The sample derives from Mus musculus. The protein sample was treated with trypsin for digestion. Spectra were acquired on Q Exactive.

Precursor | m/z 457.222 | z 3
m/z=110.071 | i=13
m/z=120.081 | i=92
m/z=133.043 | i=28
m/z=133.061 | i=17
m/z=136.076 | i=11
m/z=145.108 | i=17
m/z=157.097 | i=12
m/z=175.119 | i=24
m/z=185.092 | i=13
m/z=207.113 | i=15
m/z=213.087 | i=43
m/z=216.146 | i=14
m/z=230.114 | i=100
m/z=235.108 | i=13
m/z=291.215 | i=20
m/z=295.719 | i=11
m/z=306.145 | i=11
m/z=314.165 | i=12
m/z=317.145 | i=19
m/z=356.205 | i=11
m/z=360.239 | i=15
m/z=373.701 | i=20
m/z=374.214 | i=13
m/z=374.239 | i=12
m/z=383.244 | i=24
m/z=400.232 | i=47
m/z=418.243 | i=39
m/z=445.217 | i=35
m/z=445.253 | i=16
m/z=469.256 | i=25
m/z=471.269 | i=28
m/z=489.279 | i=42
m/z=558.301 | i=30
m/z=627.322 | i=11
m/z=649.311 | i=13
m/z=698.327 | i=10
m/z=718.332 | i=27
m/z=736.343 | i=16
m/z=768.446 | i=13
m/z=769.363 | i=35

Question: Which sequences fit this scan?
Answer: [iTRAQ4plex]-ATTAC[Carbamidomethyl]SFAVSPN (high)

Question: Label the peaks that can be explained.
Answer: {"Imm-F": 120.081, "Imm-C(cam)": 133.043, "y1": 133.061, "tag ion": 145.108, "SP-CO internal": 157.097, "SP internal": 185.092, "SF-CO internal": 207.113, "y2-NH3": 213.087, "b1": 216.146, "y2": 230.114, "SF internal": 235.108, "SFA internal": 306.145, "y3": 317.145, "b3-H2O": 400.232, "b3": 418.243, "b4-H2O": 471.269, "b4": 489.279, "b5": 649.311, "b6-H2O": 718.332, "b6": 736.343}